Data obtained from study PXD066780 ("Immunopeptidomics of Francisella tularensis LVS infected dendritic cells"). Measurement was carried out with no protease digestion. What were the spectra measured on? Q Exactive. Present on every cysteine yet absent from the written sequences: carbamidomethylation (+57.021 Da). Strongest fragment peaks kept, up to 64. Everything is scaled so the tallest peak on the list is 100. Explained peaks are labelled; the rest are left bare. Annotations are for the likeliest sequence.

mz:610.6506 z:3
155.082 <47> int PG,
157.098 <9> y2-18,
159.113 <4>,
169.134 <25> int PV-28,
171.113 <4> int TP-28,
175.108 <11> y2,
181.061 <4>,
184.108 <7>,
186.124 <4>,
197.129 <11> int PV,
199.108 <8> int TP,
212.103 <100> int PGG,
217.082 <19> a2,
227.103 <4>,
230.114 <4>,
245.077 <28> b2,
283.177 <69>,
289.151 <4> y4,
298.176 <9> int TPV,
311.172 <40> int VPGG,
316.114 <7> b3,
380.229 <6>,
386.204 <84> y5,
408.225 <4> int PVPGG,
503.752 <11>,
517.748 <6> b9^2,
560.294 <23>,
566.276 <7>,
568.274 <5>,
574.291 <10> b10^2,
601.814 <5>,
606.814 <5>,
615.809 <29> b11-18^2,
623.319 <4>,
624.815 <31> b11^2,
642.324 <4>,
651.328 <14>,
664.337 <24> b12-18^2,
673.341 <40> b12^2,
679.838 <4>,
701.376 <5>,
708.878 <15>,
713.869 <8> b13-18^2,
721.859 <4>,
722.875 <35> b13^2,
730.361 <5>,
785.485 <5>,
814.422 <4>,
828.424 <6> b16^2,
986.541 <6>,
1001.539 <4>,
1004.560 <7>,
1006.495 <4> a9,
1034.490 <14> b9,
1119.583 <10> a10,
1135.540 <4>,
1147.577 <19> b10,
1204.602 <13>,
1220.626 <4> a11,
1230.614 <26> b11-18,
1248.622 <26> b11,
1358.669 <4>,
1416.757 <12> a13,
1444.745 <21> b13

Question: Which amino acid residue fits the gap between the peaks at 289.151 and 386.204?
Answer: Spacing 97.053 -> proline (P), residue mass 97.053.

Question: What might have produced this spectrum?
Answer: DEAKERASFITPVPGGVG, 0.99

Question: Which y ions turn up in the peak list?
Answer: y2, y4 and y5.